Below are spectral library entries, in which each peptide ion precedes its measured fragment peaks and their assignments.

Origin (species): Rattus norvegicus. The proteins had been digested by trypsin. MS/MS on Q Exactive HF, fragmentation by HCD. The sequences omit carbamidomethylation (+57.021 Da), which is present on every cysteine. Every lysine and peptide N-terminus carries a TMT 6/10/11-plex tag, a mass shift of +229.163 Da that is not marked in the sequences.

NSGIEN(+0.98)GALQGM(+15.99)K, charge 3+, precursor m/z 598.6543
[101.072,338] imm(Q)
[110.072,666]
[136.076,398]
[230.171,484] cleaved tag
[242.150,155] int. LQ
[248.181,203]
[314.188,162]
[345.694,281]
[371.175,506]
[376.276,869] y1
[447.314,307]
[488.267,331] b3
[516.335,831] y3-CH4SO
[523.312,195] y2
[548.361,431]
[580.334,999] y3
[581.377,243]
[584.325,194] b4-NH3
[592.325,300]
[601.352,655] b4
[613.286,192]
[627.369,218]
[644.395,390] y4-CH4SO
[685.376,179]
[691.371,163] y4-NH3
[708.393,496] y4
[730.395,547] b5
[741.342,186]
[742.459,205]
[743.451,180]
[774.379,273]
[800.401,218]
[845.423,263] b6
[902.442,448] b7
[937.449,180]
[938.448,219]
[945.485,180] a8
[973.482,964] b8
[1086.564,179] b9
[1108.561,155]
Est. probability: 0.99